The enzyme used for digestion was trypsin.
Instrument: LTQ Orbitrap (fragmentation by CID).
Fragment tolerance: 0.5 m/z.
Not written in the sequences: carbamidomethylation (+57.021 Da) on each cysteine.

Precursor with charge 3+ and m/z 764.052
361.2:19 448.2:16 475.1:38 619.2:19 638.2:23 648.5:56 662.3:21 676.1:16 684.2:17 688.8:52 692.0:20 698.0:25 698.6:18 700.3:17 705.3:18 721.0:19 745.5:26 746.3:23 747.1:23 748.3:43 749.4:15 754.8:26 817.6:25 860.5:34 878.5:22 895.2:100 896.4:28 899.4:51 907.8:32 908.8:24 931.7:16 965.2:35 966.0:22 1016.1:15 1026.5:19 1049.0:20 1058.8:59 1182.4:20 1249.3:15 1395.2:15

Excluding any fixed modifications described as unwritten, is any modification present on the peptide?
No modifications to list.

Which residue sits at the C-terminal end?
Arginine (R).

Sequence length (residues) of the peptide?
Residue count: 19.

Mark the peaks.
y3 +SVR at 361.2 | y4 +N at 475.1 | y5 +Y at 638.2 | y7 +EQ at 895.2 | y10++ +ENV at 619.2 | y15++ at 907.8 | b10 at 1182.4 | b11++ +N at 648.5 | b12++ +V at 698.6 | b16++ at 965.2 | b18++ +SV at 1058.8 | y7++ or a4 at 448.2 | y11++ or b6 at 676.1 | y12-H2O++ or y6-H2O at 748.3 | y7 M+1 at 896.4

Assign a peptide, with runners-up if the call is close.
AKYIAETYLENVEQYNSVR (prob. 0.99)